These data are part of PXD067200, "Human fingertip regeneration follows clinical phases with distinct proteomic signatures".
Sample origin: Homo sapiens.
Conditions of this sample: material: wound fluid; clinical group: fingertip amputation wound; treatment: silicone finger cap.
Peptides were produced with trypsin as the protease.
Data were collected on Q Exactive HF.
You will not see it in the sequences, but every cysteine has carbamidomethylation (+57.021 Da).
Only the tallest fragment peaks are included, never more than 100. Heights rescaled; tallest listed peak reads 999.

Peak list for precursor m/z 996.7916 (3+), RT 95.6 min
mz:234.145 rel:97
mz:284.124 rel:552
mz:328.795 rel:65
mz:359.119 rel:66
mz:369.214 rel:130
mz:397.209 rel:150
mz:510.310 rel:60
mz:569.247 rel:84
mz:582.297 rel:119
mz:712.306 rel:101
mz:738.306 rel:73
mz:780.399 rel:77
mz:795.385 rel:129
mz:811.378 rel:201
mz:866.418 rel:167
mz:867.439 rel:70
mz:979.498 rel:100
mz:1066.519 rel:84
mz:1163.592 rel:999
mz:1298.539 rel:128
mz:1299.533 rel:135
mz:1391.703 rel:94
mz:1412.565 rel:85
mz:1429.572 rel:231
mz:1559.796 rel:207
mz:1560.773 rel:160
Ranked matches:
  SHCIAE(me)VENDEMPADLPSLAADFVESK | low
Peak identities: 234.145 = y2 | 284.124 = int PAD | 359.119 = int END | 369.214 = int PSLA | 397.209 = int PADL | 569.247 = b5 | 582.297 = y11^2 | 712.306 = b6 | 780.399 = y15^2 | 795.385 = y7 | 811.378 = b7 | 866.418 = y8 | 979.498 = y9 | 1163.592 = y11 | 1298.539 = b11 | 1299.533 = b11 M+1 | 1391.703 = y13 | 1429.572 = b12 | 1559.796 = y15